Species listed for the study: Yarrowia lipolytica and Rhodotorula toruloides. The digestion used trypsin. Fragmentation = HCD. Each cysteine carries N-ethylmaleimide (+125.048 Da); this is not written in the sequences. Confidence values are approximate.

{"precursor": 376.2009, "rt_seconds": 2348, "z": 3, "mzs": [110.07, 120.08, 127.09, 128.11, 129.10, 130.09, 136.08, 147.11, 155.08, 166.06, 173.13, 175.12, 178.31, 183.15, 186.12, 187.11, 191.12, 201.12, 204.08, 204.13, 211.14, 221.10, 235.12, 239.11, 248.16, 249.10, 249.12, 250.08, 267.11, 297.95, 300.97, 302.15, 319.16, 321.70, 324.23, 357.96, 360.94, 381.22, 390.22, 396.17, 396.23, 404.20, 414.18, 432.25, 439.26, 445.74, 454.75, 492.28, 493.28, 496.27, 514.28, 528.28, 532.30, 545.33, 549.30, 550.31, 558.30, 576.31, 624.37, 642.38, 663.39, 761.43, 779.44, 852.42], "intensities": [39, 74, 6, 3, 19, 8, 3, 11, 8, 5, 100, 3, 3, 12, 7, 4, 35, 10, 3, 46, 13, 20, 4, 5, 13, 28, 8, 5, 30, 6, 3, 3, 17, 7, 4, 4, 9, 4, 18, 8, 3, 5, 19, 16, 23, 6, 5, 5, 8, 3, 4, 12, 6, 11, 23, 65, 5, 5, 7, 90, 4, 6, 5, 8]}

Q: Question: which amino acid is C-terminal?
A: Residue: lysine (K).

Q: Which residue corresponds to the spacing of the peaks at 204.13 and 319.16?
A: The interval measures 115.03 and matches aspartate (D), residue mass 115.03.

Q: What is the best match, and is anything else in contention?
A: AFEHPLLDGK 99%

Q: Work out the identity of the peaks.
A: [(110.07, "imm(H)"), (120.08, "imm(F)"), (129.10, "y(1)-H2O"), (130.09, "y(1)-NH3"), (147.11, "y(1)"), (183.15, "internal PL-CO"), (186.12, "y(2)-H2O"), (187.11, "y(2)-NH3"), (191.12, "a(2)"), (204.13, "y(2)"), (211.14, "internal PL"), (235.12, "internal HP"), (239.11, "internal EH-CO"), (249.10, "internal EH-H2O"), (267.11, "internal EH"), (319.16, "y(3)"), (321.70, "y(6)(2+)"), (324.23, "internal PLL"), (381.22, "y(7)-H2O(2+)"), (390.22, "y(7)(2+)"), (396.17, "internal FEH-H2O"), (414.18, "internal FEH"), (432.25, "y(4)"), (439.26, "internal PLLD"), (445.74, "y(8)-H2O(2+)"), (454.75, "y(8)(2+)"), (496.27, "internal PLLDG"), (528.28, "y(9)(2+)"), (545.33, "y(5)"), (624.37, "y(6)-H2O"), (642.38, "y(6)"), (761.43, "y(7)-H2O"), (779.44, "y(7)")]

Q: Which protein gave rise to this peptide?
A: tRNA nucleotidyltransferase (AAT19DRAFT_8546, A0A2T0AHJ2, Rhodotorula toruloides), residues 580 to 589; the same sequence is also encoded elsewhere (other genes: 2).

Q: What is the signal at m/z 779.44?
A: m/z 779.44, ion y(7), the last 7 residues (HPLLDGK), charge 1+.

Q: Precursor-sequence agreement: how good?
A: Theory gives m/z 376.2012; the error is then -0.9 ppm.